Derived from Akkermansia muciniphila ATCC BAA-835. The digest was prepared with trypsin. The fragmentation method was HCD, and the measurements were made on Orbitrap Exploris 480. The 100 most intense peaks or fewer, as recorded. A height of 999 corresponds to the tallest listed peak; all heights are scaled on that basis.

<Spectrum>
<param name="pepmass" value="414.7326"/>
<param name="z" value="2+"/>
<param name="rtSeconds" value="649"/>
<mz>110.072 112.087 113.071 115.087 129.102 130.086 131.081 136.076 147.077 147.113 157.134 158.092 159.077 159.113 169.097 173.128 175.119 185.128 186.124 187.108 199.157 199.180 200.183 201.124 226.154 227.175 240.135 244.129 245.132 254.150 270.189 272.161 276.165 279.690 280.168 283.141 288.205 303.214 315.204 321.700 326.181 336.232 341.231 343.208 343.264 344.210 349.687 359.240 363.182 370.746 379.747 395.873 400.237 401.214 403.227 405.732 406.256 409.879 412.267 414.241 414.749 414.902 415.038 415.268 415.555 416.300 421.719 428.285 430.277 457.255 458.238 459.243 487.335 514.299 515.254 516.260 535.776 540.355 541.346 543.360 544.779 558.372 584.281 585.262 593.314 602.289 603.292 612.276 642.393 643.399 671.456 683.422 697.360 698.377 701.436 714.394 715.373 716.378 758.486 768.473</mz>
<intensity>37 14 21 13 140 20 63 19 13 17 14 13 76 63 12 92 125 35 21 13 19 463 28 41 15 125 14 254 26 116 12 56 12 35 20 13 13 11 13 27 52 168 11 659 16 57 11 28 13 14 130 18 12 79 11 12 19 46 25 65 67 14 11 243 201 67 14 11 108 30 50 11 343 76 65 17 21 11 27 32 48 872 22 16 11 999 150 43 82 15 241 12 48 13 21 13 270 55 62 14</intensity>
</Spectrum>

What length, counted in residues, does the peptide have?
It contains 8 residues.

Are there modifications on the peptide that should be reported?
Negative.

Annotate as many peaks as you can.
602.289 -> y6; 343.208 -> y3; 199.180 -> a2; 715.373 -> y7; 603.292 -> y6 iso1; 175.119 -> y1; 227.175 -> b2; 173.128 -> int. LS-CO; 515.254 -> y5; 344.210 -> y3 iso1; 716.378 -> y7 iso1; 326.181 -> y3-NH3; 458.238 -> y4; 697.360 -> y7-H2O; 201.124 -> int. LS; 200.183 -> a2 iso1; 584.281 -> y6-H2O; 516.260 -> y5 iso1; 585.262 -> y6-NH3; 112.087 -> immonium R-NH3; 158.092 -> y1-NH3; 169.097 -> int. PA; 405.732 -> parent-H2O++; 459.243 -> y4 iso1

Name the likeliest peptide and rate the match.
1. ILSGDPAR (0.99)
Another precursor seems to contribute: ASIAALRK, 2+, precursor 415.27. Ions: 147.113 -> y1; 159.077 -> b2; 272.161 -> b3; 303.214 -> y2; 416.300 -> y3; 487.335 -> y4; 558.372 -> y5; 671.456 -> y6; 683.422 -> b7; 758.486 -> y7